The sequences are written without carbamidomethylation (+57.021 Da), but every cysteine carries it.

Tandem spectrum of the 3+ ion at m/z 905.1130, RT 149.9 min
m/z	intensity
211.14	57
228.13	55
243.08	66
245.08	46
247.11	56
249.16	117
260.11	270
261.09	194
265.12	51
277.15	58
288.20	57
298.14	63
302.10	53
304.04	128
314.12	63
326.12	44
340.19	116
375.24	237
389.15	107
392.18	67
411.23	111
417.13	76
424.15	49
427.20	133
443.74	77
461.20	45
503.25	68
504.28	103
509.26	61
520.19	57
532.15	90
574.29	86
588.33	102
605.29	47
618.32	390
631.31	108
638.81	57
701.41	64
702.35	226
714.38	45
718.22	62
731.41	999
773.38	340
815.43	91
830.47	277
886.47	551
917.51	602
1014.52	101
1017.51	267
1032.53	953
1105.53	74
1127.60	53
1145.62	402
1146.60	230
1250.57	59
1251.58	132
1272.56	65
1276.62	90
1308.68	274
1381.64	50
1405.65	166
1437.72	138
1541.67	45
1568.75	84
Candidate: APIEYQALMQMEYLDSVINESLR, probability 99%
PTMs: none | Formula: C119H189N29O39S2 | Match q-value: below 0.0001 | Precursor neutral mass: 2712.317 Da
Identified fragments: 288.20 is y2; 375.24 is y3; 504.28 is y4; 618.32 is y5; 731.41 is y6; 830.47 is y7; 917.51 is y8; 1032.53 is y9; 1145.62 is y10; 1308.68 is y11; 1437.72 is y12; 411.23 is b4; 574.29 is b5; 702.35 is b6; 773.38 is b7; 886.47 is b8; 1017.51 is b9; 1276.62 is b11; 1405.65 is b12; 714.38 is y6-NH3; 1014.52 is y9-H2O; 1127.60 is y10-H2O; 211.14 is int PI; 228.13 is int IN; 243.08 is int ME-H2O; 249.16 is int YL-CO; 260.11 is int MQ; 261.09 is int ME; 277.15 is int YL; 340.19 is int PIE; 389.15 is int QME; 392.18 is int YLD; 424.15 is int MEY; 503.25 is int PIEY; 520.19 is int MQME; 631.31 is int PIEYQ

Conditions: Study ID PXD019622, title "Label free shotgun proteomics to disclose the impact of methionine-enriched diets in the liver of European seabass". The sample was obtained from Dicentrarchus labrax. Recorded for this sample: material: liver; time: 85 days of feeding. The sample was digested using trypsin. Mass spectrometer used: Q Exactive.